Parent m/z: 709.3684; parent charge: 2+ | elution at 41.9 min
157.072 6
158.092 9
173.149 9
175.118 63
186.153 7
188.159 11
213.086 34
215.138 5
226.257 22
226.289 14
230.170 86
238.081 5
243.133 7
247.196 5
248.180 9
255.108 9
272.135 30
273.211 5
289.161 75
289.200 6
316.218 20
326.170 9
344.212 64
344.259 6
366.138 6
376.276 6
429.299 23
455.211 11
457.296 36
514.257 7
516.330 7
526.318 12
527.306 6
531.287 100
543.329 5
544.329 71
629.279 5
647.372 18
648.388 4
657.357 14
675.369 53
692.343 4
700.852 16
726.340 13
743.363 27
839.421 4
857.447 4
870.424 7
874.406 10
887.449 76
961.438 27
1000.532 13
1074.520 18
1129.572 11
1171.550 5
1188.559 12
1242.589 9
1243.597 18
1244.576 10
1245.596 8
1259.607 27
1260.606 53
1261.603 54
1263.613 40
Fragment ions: {"y1-NH3+": 158.092, "y1+": 175.118, "internal-PD": 213.086, "internal-LE-CO": 215.138, "tag ion": 230.170, "internal-LE": 243.133, "y2-NH3+": 272.135, "y2+": 289.161, "a1+": 316.218, "internal-PDL": 326.170, "b1+": 344.212, "a2+": 429.299, "internal-PDLE": 455.211, "b2+": 457.296, "y4-NH3+": 514.257, "a3+": 516.330, "b3-H2O+": 526.318, "b3-NH3+": 527.306, "y4+": 531.287, "b3+": 544.329, "a4+": 647.372, "b4-H2O+": 657.357, "b4+": 675.369, "precursor-NH3++": 700.852, "y6-NH3+": 726.340, "y6+": 743.363, "b6-NH3+": 870.424, "y7+": 874.406, "b6+": 887.449, "y8+": 961.438, "b7+": 1000.532, "y9+": 1074.520, "b8+": 1129.572}
Candidate: [TMT6plex]-NLSMPDLENR
ID confidence: secure, 99%
Not ruled out: none
Mass error: -0.8 ppm; Matched intensity: 72%; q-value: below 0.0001; Source protein: Beta-2-syntrophin (SNTB2, Q13425); Protein positions: 256-265; Neutral mass: 1416.722 Da; Stretches of unproven order: P5-D6

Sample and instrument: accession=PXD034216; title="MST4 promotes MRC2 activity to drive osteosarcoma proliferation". Species: Homo sapiens. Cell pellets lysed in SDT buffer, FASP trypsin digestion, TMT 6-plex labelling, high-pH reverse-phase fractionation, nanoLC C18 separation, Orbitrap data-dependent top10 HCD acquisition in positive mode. Peptides were generated by digestion with trypsin. Data were collected with HCD fragmentation on Orbitrap Fusion.